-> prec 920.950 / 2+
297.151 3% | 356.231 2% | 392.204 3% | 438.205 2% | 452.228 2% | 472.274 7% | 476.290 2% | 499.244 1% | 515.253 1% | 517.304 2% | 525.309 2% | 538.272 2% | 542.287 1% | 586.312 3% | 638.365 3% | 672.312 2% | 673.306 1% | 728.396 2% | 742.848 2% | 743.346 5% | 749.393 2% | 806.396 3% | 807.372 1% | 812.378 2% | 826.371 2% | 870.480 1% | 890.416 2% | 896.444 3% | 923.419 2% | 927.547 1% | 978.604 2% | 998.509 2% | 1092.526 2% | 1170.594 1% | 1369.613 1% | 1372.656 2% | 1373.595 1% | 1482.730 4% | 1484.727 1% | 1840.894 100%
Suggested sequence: TEKLNYFTTAGYNYR
Est. probability: 99%
Next best: n/a
Modified residues: none | Chemical formula: C84H121N21O26 | Monoisotopic mass: 1839.8792 Da | Explained intensity: 74% | Source protein: Outer membrane receptor for ferrienterochelin and colicins (SAMN05444388_102341, A0A1M5J1B1) | Residues: 263-277 | Organism: Flavobacterium johnsoniae | Neutral mass: 1839.885 Da | Stretches of unproven order: T1-K3, G11-Y12, N13-R15
Labelled peaks:
| m/z | ion |
|---|---|
| 452.23 | y3 |
| 472.27 | b4 |
| 499.24 | b8(2+) |
| 586.31 | b5 |
| 672.31 | y5 |
| 743.35 | y6 |
| 749.39 | b6 |
| 826.37 | y7-18 |
| 896.44 | b7 |
| 1092.53 | y9 |
| 1369.61 | y11 |
| 1372.66 | b12-17 |
| 1482.73 | y12 |
| 1840.89 | prec |

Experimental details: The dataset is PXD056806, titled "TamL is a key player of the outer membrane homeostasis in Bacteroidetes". The sample was obtained from Flavobacterium johnsoniae. Sample conditions: medium: CYE medium. The peptides come from proteins digested with trypsin. Recorded on timsTOF Pro.